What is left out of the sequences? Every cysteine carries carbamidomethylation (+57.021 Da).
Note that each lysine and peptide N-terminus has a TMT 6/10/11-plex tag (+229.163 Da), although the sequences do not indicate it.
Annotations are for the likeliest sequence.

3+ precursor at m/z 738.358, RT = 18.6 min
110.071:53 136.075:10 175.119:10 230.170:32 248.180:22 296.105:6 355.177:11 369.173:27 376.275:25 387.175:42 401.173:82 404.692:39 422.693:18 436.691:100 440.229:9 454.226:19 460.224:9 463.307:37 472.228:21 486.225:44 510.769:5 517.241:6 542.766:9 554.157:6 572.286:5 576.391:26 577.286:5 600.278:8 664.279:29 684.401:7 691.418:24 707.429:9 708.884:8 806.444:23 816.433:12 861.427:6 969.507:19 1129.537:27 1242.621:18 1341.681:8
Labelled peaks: y_1 = 376.28; y_2 = 463.31; y_3 = 576.39; y_4 = 691.42; y_5 = 806.44; y_6 = 969.51; y_7 = 1129.54; y_8 = 1242.62; y_9 = 1341.68; b_2 = 460.22; b_3 = 517.24; b_4 = 664.28; b_5++ = 401.17; b_6++ = 436.69; b_7++ = 486.23; b_8++ = 542.77; b_4-CH4SO = 600.28; CYDD internal = 554.16; immonium H = 110.07; immonium Y = 136.08; cleaved tag = 230.17
Candidate: DN(+0.98)GM(+15.99)HAVICYDDLSK (98%)
PTMs: deamidation on N2 and oxidation on M4; Theoretical neutral mass: 2212.0546 Da; Intensity explained: 68%; Bond coverage: 13 of 14; Source protein: ATP synthase subunit alpha (atpA, A0A222ESU1); Organism: Qipengyuania flava; Measured neutral mass: 2212.052 Da; Order not shown by the fragments: D1-N2

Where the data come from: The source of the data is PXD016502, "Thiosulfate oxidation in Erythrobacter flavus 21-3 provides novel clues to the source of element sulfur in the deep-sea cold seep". Sample source (organism): Qipengyuania flava. The study asks how the cold-seep bacterium Erythrobacter flavus 21-3, which lacks the Sox complex, oxidises thiosulfate and makes zero-valent sulfur. TMT proteomics compared cells grown in 2216E medium with or without 40 mM thiosulfate, harvested at 18 h and 36 h, in three biological replicates. Candidate genes were then tested with knockout mutants. Digest: trypsin. Recorded with HCD fragmentation (instrument: Q Exactive Plus).